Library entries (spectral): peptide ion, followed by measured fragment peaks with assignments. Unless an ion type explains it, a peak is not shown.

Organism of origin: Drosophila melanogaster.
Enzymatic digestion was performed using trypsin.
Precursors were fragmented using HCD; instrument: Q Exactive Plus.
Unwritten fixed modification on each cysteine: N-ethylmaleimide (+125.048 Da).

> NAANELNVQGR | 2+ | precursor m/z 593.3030
86.097 | 113 [immonium L/I]
87.056 | 139 [a1]
102.056 | 59 [immonium E]
158.093 | 718 [a2]
169.061 | 82 [b2-NH3]
175.119 | 159 [y1]
186.087 | 1000 [b2]
216.098 | 60 [internal NE-CO]
229.130 | 94 [a3]
232.141 | 227 [y2]
239.114 | 70 [b3-H2O]
244.093 | 95 [internal NE]
257.125 | 380 [b3]
315.130 | 57 [internal ANE]
360.199 | 326 [y3]
371.168 | 71 [b4]
459.268 | 162 [y4]
465.244 | 224 [y8 2+]
483.184 | 66 [b5-NH3]
500.211 | 99 [b5]
556.283 | 55 [y5-NH3]
573.311 | 449 [y5]
596.266 | 58 [b6-NH3]
686.395 | 570 [y6]
797.429 | 53 [y7-H2O]
815.437 | 375 [y7]
912.455 | 65 [y8-NH3]
929.479 | 901 [y8]
983.491 | 114 [y9-NH3]
1000.517 | 577 [y9]
Certainty: near certain

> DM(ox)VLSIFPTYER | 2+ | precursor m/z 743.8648
120.081 | 75 [immonium F]
136.076 | 88 [immonium Y]
173.128 | 32 [internal LS-CO]
175.119 | 90 [y1]
185.165 | 28 [internal VL-CO]
199.071 | 50 [b2-CH4SO]
199.108 | 29 [internal PT]
201.124 | 36 [internal LS]
213.160 | 27 [internal VL]
247.109 | 26 [internal M(ox)V]
263.070 | 1000 [b2]
298.140 | 35 [b3-CH4SO]
304.162 | 26 [y2]
334.143 | 48 [a3]
344.127 | 43 [b3-H2O]
362.138 | 629 [b3]
447.226 | 32 [a4]
475.222 | 85 [b4]
544.243 | 119 [b5-H2O]
562.255 | 47 [b5]
657.325 | 30 [b6-H2O]
665.325 | 343 [y5]
812.394 | 462 [y6]
925.478 | 207 [y7]
1012.510 | 723 [y8]
1107.589 | 20 [y9-H2O]
1125.595 | 377 [y9]
1224.664 | 173 [y10]
Certainty: near certain

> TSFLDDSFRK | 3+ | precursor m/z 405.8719
86.097 | 692 [immonium L/I]
88.040 | 59 [immonium D]
120.081 | 1000 [immonium F]
129.102 | 278 [y1-H2O]
130.087 | 158 [y1-NH3]
147.113 | 288 [y1]
161.092 | 609 [a2]
171.076 | 54 [b2-H2O]
189.087 | 274 [b2]
201.123 | 68 [internal LD-CO]
207.113 | 588 [internal SF-CO]
229.118 | 43 [internal LD]
233.165 | 481 [internal FL-CO]
235.108 | 270 [internal SF]
261.160 | 147 [internal FL]
269.161 | 177 [y4 2+]
303.214 | 48 [y2]
326.674 | 107 [y5 2+]
348.192 | 38 [internal SFL]
384.188 | 165 [y6 2+]
431.725 | 45 [y7-H2O 2+]
440.730 | 429 [y7 2+]
450.283 | 73 [y3]
514.265 | 403 [y8 2+]
537.314 | 204 [y4]
557.780 | 178 [y9 2+]
652.341 | 248 [y5]
749.356 | 45 [y6-H2O]
767.368 | 787 [y6]
880.453 | 288 [y7]
Certainty: near certain